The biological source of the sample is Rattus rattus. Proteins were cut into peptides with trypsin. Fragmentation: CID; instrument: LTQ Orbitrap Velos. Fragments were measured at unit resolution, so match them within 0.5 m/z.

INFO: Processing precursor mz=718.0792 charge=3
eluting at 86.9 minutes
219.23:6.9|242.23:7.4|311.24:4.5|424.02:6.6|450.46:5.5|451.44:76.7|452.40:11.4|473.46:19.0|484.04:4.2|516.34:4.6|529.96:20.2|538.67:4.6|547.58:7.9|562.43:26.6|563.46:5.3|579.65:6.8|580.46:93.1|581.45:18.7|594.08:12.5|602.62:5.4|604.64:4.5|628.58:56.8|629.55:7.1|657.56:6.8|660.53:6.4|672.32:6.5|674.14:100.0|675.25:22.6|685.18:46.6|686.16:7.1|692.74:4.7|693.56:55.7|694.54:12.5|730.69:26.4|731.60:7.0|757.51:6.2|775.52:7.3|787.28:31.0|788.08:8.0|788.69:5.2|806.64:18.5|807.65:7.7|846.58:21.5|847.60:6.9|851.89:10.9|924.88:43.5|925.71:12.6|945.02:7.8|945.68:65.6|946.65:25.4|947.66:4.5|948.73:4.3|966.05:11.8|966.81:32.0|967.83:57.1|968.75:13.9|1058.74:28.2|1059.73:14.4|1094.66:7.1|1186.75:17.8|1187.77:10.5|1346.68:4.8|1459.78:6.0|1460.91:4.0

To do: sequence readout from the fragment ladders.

Given a precursor m/z of 718.0792 and a charge of 3+, the neutral mass equals 2151.216 Da.

Beginning at water plus a proton (19.018), read the y ions from the C-terminus:
y1 451.44: +432.42 = K(+304.21)
y2 580.46: +129.02 = E
y3 693.56: +113.10 = L/I
y4 806.64: +113.08 = L/I
y5 966.81: +160.17 = C(+57.02)
y6 1094.66: +127.85 = Q
The gap from the last y ion to the whole peptide (MH+) is 1057.56, which corresponds to a gap, left open

Series: b; read from: N-terminus; start: a proton (1.007):
b ion 660.53: +659.52 = a gap, left open
b ion 775.52: +114.99 = D
b ion 846.58: +71.06 = A
b ion 945.68: +99.10 = V
b ion 1058.74: +113.06 = L/I
b ion 1186.75: +128.01 = Q
b ion 1346.68: +159.93 = C(+57.02)
b ion 1459.78: +113.10 = L/I
Subtract the last b ion from the whole peptide (MH+, less water): 674.43 = a gap, left open

These steps get as far as <659.52>DAVLQC[+57.0215]LLEK[+304.2054], leaving the gaps open. Each L may be isoleucine.

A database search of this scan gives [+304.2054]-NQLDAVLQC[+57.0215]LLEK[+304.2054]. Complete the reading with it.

The gap of 659.52 is [+304.2054]-NQL, calculated 659.391.
Calculated mass 2151.218 Da; observed 2151.216 Da.

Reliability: 0.99
Peaks accounted for: 451.44 -> y_1; 452.40 -> y_1 isotope; 473.46 -> b_6^2+; 484.04 -> y_5^2+; 529.96 -> b_7^2+; 562.43 -> y_2-H2O; 580.46 -> y_2; 581.45 -> y_2 isotope; 594.08 -> b_8^2+; 604.64 -> y_7^2+; 660.53 -> b_3; 674.14 -> b_9^2+; 693.56 -> y_3; 694.54 -> y_3 isotope; 730.69 -> b_10^2+; 757.51 -> b_4-H2O; 775.52 -> b_4; 787.28 -> b_11^2+; 788.69 -> y_4-H2O; 806.64 -> y_4; 807.65 -> y_4 isotope; 846.58 -> b_5; 847.60 -> b_5 isotope; 851.89 -> b_12^2+; 945.68 -> b_6; 946.65 -> b_6 isotope; 966.81 -> y_5; 1058.74 -> b_7; 1059.73 -> b_7 isotope; 1094.66 -> y_6; 1186.75 -> b_8; 1187.77 -> b_8 isotope; 1346.68 -> b_9; 1459.78 -> b_10; 1460.91 -> b_10 isotope